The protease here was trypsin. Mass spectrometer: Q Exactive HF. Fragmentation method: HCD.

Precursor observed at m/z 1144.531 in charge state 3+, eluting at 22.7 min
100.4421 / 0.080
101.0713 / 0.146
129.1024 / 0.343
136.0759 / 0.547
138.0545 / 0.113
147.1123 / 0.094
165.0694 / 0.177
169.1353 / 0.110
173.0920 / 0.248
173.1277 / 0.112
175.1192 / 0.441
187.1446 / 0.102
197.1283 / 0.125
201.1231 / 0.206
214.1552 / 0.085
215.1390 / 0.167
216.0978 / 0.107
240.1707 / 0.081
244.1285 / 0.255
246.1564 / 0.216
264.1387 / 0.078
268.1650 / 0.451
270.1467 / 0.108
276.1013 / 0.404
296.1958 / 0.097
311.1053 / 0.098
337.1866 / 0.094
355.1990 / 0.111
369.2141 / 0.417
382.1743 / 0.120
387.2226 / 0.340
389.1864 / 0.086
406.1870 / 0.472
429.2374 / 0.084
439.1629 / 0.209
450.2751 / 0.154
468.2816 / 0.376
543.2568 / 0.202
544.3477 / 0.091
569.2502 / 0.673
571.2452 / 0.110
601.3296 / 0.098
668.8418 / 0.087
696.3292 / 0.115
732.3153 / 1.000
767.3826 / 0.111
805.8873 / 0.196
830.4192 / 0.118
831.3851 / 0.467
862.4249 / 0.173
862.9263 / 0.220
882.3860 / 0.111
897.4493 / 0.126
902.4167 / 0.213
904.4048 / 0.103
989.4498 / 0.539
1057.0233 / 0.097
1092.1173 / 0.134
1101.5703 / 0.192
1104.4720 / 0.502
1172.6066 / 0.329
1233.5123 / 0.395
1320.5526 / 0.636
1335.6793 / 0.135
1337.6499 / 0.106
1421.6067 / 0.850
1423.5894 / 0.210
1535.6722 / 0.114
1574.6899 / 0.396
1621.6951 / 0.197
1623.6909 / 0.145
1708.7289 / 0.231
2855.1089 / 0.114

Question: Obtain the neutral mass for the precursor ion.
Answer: Computed: 3430.571 Da. Method: (m/z − 1.00728) × 3.

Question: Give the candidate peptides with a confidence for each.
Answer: ATLTVDKPSSTAYM(ox)QLSSLTSEDSAVYYC(cam)AR (0.90)

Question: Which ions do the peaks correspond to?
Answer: 175.1192 -> y1, 246.1564 -> y2, 406.1870 -> y3, 569.2502 -> y4, 732.3153 -> y5, 831.3851 -> y6, 902.4167 -> y7, 989.4498 -> y8, 1104.4720 -> y9, 1233.5123 -> y10, 1320.5526 -> y11, 1421.6067 -> y12, 1621.6951 -> y14, 1708.7289 -> y15, 173.0920 -> b2, 387.2226 -> b4, 601.3296 -> b6, 1101.5703 -> b11, 1172.6066 -> b12, 1335.6793 -> b13, 805.8873 -> b15^2, 862.4249 -> b16^2, 268.1650 -> b3-18, 369.2141 -> b4-18, 468.2816 -> b5-18, 897.4493 -> b17-17^2, 173.1277 -> int(TV-28), 187.1446 -> int(TL-28), 197.1283 -> int(TL-18), 201.1231 -> int(TV), 215.1390 -> int(TL), 244.1285 -> int(DK), 276.1013 -> int(M(ox)Q), 311.1053 -> int(YM(ox)), 389.1864 -> int(M(ox)QL), 429.2374 -> int(LTVD), 439.1629 -> int(YM(ox)Q), 101.0713 -> Imm-Q, 136.0759 -> Imm-Y, 862.9263 -> b16^2 13C

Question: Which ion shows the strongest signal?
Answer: m/z 732.3153 = y5; the last 5 residues (YYCAR), charge 1+.

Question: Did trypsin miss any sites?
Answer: Missed cleavages: none.

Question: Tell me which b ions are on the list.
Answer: b2, b4, b6, b11, b12, b13, b15 and b16.

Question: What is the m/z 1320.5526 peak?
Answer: The ion observed at m/z 1320.5526 is y11. It represents the last 11 residues (SEDSAVYYCAR), charge 1+.